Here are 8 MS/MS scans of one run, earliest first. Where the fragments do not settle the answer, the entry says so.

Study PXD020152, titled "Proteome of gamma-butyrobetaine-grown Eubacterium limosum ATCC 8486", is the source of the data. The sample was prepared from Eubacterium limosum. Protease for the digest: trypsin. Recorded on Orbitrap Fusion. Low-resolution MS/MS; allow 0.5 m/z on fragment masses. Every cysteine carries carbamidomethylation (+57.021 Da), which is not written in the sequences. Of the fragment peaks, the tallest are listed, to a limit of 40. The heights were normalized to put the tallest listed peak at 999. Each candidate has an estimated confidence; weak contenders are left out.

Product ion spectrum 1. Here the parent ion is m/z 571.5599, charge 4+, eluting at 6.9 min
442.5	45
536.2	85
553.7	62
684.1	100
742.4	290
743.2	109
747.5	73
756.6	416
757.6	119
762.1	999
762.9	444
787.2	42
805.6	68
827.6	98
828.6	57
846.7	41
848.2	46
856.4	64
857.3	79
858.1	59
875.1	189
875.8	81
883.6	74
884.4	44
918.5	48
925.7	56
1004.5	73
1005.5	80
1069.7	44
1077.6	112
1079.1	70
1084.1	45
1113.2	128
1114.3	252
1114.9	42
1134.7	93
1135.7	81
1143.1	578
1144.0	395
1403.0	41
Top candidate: unidentified

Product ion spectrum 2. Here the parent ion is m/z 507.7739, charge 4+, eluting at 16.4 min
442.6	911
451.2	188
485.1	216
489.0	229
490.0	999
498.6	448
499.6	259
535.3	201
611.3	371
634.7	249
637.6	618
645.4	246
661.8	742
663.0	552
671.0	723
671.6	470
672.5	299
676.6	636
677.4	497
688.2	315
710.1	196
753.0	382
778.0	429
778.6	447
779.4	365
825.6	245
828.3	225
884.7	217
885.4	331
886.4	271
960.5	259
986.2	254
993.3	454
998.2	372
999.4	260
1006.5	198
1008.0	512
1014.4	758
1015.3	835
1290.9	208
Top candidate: unknown

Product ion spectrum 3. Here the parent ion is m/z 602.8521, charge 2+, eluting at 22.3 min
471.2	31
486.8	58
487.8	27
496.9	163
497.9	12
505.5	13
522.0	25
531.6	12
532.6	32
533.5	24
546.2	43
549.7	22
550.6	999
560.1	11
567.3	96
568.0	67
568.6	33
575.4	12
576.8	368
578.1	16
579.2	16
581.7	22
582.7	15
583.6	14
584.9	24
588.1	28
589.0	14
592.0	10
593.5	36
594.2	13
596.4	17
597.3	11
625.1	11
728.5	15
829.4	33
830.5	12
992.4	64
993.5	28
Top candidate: IVYTEKPGGLK (0.90)
Residues the ladder does not order: T4-K6, P7-K11
Peaks accounted for: 471.2: y5, 829.4: y8 +TEK, 992.4: y9 +Y, 496.9: y9++, 546.2: y10++ +V, 830.5: y8 M+1, 993.5: y9 M+1

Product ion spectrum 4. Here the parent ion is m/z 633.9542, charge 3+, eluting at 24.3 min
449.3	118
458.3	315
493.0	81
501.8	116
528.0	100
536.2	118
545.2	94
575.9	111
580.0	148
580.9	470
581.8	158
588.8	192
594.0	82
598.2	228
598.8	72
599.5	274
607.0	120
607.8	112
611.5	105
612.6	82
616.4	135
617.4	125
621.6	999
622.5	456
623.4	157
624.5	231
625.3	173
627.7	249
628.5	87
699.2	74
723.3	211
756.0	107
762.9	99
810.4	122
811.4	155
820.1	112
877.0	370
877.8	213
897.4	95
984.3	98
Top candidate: unidentified

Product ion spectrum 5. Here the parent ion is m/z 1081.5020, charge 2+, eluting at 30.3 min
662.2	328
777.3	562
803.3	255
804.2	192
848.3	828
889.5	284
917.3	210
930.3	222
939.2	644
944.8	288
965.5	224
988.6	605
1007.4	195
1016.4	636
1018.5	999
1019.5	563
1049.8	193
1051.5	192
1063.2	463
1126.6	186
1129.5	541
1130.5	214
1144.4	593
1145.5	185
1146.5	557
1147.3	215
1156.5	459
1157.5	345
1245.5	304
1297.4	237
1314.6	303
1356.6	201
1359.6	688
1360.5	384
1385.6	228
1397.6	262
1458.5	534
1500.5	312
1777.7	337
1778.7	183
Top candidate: ADVVGDM(ox)VNVQGLADAEDEAK (0.99)
Residues the ladder does not order: A1-D2, G5-M7, G12-L13, A16-K21
Peaks accounted for: 662.2: y6, 777.3: y7 +D, 848.3: y8 +A, 1018.5: y10 +GL, 1146.5: y11 +Q, 1245.5: y12 +V, 1359.6: y13 +N, 1458.5: y14 +V, 1777.7: y17 +GDM(ox), 889.5: y17++, 939.2: y18++ +V, 988.6: y19++ +V, 803.3: b8, 917.3: b9 +N, 1016.4: b10 +V, 1144.4: b11 +Q, 1314.6: b13 +GL, 1385.6: b14 +A, 1500.5: b15 +D, 1126.6: b11-H2O, 1019.5: y10 M+1, 1145.5: b11 M+1, 1147.3: y11 M+1, 1360.5: y13 M+1, 1778.7: y17 M+1

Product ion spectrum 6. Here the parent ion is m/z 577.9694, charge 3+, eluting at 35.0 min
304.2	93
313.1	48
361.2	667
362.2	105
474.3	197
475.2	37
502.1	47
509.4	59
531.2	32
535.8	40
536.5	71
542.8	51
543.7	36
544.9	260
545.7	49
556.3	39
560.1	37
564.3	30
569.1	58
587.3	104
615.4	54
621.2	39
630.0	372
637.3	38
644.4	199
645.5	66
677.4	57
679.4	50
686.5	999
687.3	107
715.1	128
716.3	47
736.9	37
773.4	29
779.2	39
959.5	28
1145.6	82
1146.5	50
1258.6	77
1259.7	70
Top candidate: LFAQALAEDGELLGER (0.99)
Residues the ladder does not order: L1-A5, E8-D9, E15-R16
Peaks accounted for: 361.2: y3 +GER, 474.3: y4 +L, 587.3: y5 +L, 716.3: y6 +E, 773.4: y7 +G, 509.4: y9++ +ED, 544.9: y10++ +A, 531.2: b5, 644.4: b6 +L, 959.5: b9 +AED, 1145.6: b11 +GE, 1258.6: b12 +L, 630.0: b12++, 686.5: b13++ +L, 715.1: b14++ +G, 535.8: y10-H2O++, 564.3: b11-H2O++, 677.4: b13-H2O++, 304.2: y2 or a3, 362.2: y3 M+1, 475.2: y4 M+1, 645.5: b6 M+1, 1146.5: b11 M+1, 1259.7: b12 M+1

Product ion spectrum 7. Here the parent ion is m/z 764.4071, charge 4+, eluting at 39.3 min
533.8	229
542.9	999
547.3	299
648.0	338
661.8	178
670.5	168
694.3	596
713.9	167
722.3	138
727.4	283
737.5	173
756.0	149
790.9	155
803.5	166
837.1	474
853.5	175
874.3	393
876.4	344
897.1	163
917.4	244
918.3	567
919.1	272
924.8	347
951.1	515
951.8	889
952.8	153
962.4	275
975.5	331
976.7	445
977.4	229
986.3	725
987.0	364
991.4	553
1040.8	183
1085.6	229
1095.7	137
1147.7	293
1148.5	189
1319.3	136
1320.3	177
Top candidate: GLLSEEEIGRPLPFGDAQAVVDLTELTGK (0.90)
Residues the ladder does not order: G1-L2, S4-R10, P11-A19, L23-T24, L26-K29
Peaks accounted for: 547.3: y5, 876.4: y8 +DLT, 975.5: y9 +V, 986.3: y19++, 924.8: y26+++, 962.4: y27+++ +L, 542.9: b10++, 991.4: b19++, 1040.8: b20++ +V, 1147.7: b22++ +VD, 1319.3: b25++ +LTE, 853.5: b8-H2O, 648.0: b12++ or y6

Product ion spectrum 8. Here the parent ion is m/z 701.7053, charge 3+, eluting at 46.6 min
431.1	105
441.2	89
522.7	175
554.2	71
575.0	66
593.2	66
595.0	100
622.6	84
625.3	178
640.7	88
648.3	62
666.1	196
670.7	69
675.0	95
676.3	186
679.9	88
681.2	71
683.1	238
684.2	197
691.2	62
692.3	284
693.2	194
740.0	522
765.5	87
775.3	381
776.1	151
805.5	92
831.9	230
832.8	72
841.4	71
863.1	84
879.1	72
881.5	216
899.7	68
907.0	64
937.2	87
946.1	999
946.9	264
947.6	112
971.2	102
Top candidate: LVEVIAGYHTSQETVDTIK (0.90)
Residues the ladder does not order: L1-V2, G7-E13, T14-K19
Peaks accounted for: 676.3: y6, 740.0: y13++, 775.3: y14++ +A, 831.9: y15++ +I, 881.5: y16++ +V, 946.1: y17++ +E, 441.2: b4, 554.2: b5 +I, 625.3: b6 +A, 863.1: b16-H2O++, 805.5: y7 or b15-H2O++